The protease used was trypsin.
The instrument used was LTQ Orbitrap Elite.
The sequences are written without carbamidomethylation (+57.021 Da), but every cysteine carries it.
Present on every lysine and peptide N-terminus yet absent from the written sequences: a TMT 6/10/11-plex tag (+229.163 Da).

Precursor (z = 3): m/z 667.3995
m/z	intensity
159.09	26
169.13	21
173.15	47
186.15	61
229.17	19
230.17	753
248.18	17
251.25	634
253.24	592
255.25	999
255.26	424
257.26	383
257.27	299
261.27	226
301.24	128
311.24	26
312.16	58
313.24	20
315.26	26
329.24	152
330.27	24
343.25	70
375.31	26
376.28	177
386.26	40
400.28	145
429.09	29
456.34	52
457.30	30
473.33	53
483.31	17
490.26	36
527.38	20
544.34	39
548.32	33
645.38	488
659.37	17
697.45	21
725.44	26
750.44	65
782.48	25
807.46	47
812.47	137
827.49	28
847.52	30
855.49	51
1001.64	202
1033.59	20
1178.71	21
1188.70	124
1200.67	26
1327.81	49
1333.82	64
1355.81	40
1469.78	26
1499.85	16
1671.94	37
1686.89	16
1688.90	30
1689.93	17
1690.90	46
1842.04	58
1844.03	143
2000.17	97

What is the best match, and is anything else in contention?
VATPVDWKPGDK
Confidence in the match: very high, 99%

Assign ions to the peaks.
230.17 is intact tag, 645.38 is y(4), 376.28 is y(1), 329.24 is b(1), 400.28 is b(2), 812.47 is b(6), 301.24 is a(1), 2000.17 is parent, 750.44 is y(9)^2+, 312.16 is internal PVD, 473.33 is a(3), 855.49 is internal PVDWK, 1327.81 is a(8), 1355.81 is b(8), 1671.94 is y(11), 548.32 is y(3), 159.09 is immonium W, 697.45 is b(5), 659.37 is internal DWK, 483.31 is b(3)-18